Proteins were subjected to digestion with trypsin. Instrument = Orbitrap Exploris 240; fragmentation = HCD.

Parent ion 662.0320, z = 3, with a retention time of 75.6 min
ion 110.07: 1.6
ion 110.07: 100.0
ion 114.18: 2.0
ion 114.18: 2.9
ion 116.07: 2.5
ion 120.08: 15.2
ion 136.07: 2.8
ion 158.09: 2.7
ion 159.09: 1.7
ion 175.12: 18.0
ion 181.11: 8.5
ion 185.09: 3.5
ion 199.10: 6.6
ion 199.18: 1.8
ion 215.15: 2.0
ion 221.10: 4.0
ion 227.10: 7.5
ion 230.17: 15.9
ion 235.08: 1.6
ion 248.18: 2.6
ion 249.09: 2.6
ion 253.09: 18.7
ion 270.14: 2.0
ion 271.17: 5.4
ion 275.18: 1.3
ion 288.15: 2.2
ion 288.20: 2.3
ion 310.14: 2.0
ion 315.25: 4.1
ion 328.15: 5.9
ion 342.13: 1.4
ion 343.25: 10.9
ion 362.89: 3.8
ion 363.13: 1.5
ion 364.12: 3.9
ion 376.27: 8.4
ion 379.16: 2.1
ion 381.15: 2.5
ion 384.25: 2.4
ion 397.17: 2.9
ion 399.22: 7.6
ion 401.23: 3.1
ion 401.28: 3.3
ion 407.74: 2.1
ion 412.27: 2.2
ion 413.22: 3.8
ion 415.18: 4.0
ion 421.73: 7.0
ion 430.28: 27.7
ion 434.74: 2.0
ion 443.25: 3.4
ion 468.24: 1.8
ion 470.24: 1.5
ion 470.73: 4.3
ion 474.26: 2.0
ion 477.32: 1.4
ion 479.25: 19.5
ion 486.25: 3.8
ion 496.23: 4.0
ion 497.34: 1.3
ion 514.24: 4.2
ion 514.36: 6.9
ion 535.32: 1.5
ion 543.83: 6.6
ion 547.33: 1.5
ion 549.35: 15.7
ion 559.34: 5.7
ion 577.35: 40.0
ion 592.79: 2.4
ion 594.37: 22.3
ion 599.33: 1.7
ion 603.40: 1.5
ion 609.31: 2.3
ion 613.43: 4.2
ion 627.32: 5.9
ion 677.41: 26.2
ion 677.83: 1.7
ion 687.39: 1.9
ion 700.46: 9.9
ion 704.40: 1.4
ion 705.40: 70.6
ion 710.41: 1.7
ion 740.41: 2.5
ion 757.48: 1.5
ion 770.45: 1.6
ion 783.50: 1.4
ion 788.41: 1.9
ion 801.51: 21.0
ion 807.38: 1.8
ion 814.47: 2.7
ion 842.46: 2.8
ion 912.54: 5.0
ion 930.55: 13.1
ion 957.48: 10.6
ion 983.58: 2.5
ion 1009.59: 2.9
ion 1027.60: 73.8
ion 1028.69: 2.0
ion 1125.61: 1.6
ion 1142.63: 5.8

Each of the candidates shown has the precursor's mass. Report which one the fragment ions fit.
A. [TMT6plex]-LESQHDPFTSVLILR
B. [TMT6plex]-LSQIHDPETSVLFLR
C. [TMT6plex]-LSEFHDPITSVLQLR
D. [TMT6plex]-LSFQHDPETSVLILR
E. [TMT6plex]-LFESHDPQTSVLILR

(D)
The counts of b and y ions that match are 11 for A, 4 for B, 5 for C, 18 for D and 8 for E.

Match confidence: 0.99
Peak labels:
175.12	y1
288.20	y2
401.28	y3
514.36	y4
613.43	y5
700.46	y6
801.51	y7
930.55	y8
1027.60	y9
1142.63	y10
343.25	b1
430.28	b2
577.35	b3
705.40	b4
842.46	b5
421.73	b5^2
957.48	b6
479.25	b6^2
158.09	y1-NH3
271.17	y2-NH3
384.25	y3-NH3
497.34	y4-NH3
783.50	y7-H2O
912.54	y8-H2O
1009.59	y9-H2O
412.27	b2-H2O
559.34	b3-H2O
687.39	b4-H2O
413.22	b5-NH3^2
470.24	b6-H2O^2
470.73	b6-NH3^2
315.25	a1
549.35	a3
677.41	a4
814.47	a5
199.10	int. PE-CO
227.10	int. PE
253.09	int. HD
270.14	int. TSV-H2O
288.15	int. TSV
310.14	int. PET-H2O
328.15	int. PET
342.13	int. DPE
381.15	int. QHD
401.23	int. TSVL
415.18	int. PETS
514.24	int. PETSV
627.32	int. PETSVL
110.07	H immonium
120.08	F immonium
230.17	cleaved tag